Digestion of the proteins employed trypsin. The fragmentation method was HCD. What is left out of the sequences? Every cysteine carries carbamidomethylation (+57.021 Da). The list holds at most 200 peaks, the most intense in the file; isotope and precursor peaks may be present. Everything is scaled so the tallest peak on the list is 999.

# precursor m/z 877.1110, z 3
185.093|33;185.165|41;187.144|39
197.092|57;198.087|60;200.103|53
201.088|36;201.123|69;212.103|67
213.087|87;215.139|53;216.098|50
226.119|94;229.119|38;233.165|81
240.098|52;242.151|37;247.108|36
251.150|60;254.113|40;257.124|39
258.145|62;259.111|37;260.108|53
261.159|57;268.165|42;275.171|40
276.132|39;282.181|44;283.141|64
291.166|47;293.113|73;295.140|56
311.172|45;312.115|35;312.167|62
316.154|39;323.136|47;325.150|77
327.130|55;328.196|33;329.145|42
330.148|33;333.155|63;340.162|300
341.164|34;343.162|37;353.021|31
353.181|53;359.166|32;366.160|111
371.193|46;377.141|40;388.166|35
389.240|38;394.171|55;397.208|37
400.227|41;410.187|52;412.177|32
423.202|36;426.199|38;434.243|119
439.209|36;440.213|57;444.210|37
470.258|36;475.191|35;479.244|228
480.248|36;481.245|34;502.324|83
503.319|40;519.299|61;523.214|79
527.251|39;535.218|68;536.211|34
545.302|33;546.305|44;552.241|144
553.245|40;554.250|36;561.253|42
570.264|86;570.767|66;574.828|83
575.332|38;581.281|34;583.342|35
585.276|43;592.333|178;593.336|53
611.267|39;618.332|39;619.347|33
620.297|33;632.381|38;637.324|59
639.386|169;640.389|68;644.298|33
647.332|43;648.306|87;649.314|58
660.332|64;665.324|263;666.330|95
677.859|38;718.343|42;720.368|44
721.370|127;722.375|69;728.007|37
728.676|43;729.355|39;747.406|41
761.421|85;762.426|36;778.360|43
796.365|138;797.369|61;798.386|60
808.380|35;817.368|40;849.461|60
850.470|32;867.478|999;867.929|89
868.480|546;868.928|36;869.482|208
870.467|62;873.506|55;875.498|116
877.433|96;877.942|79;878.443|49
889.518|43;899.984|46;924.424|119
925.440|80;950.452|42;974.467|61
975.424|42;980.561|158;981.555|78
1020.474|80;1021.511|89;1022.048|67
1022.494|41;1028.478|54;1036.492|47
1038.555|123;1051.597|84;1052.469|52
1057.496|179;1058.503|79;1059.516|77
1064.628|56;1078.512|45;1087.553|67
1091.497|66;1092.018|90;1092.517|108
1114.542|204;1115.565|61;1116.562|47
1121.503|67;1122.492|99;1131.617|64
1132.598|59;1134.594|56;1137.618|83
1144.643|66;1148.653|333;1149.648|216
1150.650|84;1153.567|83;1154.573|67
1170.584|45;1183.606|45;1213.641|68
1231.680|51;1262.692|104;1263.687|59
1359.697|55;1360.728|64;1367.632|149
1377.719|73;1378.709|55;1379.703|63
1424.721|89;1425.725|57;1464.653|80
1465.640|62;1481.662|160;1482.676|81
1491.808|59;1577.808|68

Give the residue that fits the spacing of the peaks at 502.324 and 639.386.
The gap is 137.062, which matches histidine (H), residue mass 137.059.

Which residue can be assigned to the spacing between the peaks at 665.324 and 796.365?
The gap equals 131.041 and corresponds to methionine (M), which has a residue mass of 131.040.

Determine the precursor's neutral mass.
First m/z − 1.00728, then × 3: 2628.311 Da.

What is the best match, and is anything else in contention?
PAGNPDLMQQSLDNPAIPMHLIEK 99%

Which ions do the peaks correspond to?
389.240 y3; 502.324 y4; 639.386 y5; 867.478 y7; 434.243 y7²⁺; 980.561 y8; 1051.597 y9; 1148.653 y10; 574.828 y10²⁺; 1262.692 y11; 1377.719 y12; 226.119 b3; 340.162 b4; 552.241 b6; 665.324 b7; 796.365 b8; 924.424 b9; 1367.632 b13; 1481.662 b14; 258.145 y2-H2O; 849.461 y7-H2O; 1131.617 y10-NH3; 1359.697 y12-H2O; 323.136 b4-NH3; 535.218 b6-NH3; 778.360 b8-H2O; 1121.503 b11-H2O; 1122.492 b11-NH3; 1464.653 b14-NH3; 312.167 a4; 185.093 int(PD-CO); 198.087 int(QS-H2O); 201.123 int(SL); 212.103 int(NP); 213.087 int(PD); 216.098 int(QS); 229.119 int(DL); 251.150 int(HL); 257.124 int(QQ); 260.108 int(MQ); 282.181 int(PAI); 283.141 int(NPA); 327.130 int(NPD); 343.162 int(LDN); 366.160 int(PMH); 388.166 int(MQQ); 440.213 int(NPDL); 444.210 int(QSLD); 479.244 int(IPMH); 647.332 int(PAIPMH); 721.370 int(PMHLIE); 341.164 b4 isotope; 480.248 int(IPMH) isotope; 553.245 b6 isotope; 575.332 y10²⁺ isotope; 640.389 y5 isotope; 666.330 b7 isotope; 722.375 int(PMHLIE) isotope; 797.369 b8 isotope; 850.470 y7-H2O isotope; 868.480 y7 isotope; 869.482 y7 2nd isotope; 1149.648 y10 isotope; 1150.650 y10 2nd isotope; 1263.687 y11 isotope; 1482.676 b14 isotope

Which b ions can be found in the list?
b3, b4, b6, b7, b8, b9, b13 and b14.